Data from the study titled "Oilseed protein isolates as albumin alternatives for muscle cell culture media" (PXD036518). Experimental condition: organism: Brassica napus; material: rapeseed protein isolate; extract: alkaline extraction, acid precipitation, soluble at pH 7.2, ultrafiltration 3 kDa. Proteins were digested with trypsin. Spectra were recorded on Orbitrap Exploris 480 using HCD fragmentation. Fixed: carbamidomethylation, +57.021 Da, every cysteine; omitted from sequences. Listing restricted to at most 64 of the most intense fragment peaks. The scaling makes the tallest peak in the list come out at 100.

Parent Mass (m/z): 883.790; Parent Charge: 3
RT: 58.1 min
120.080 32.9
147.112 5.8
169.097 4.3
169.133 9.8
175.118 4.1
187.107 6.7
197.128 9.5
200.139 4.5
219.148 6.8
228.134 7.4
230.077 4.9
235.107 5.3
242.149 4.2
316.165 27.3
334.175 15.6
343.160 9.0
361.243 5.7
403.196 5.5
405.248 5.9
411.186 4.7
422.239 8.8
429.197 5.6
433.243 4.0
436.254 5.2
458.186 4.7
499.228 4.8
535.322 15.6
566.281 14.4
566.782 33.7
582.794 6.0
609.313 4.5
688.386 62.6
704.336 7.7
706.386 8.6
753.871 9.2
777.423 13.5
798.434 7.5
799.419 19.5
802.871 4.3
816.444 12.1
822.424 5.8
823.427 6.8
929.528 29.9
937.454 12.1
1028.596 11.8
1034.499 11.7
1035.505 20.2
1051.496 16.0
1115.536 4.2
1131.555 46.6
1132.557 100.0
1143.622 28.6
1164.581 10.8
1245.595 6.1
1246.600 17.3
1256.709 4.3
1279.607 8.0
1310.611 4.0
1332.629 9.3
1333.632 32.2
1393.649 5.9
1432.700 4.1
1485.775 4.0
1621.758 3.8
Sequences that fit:
1) VPPQLGNACNLDNLDVLQPTETIK, tentative, 50%
2) VPPQIGNACNLDNLDVLQPTETIK, tentative, 50%
Mass alone cannot separate the I and L versions.
Neutral mass: 2648.348 Da
Ion assignments, assuming the first: 147.11 (y1) | 169.13 (a2) | 197.13 (b2) | 343.16 (int. NLD) | 361.24 (y3) | 422.24 (b4) | 429.20 (int. PTET) | 436.25 (int. PPQL) | 458.19 (int. DNLD) | 535.32 (b5) | 688.39 (y6) | 706.39 (b7) | 777.42 (b8) | 798.43 (y7-H2O) | 799.42 (y7-NH3) | 816.44 (y7) | 929.53 (y8) | 937.45 (b9) | 1028.60 (y9) | 1051.50 (b10) | 1143.62 (y10) | 1164.58 (b11) | 1256.71 (y11) | 1279.61 (b12) | 1393.65 (b13) | 1485.78 (y13) | 1621.76 (b15)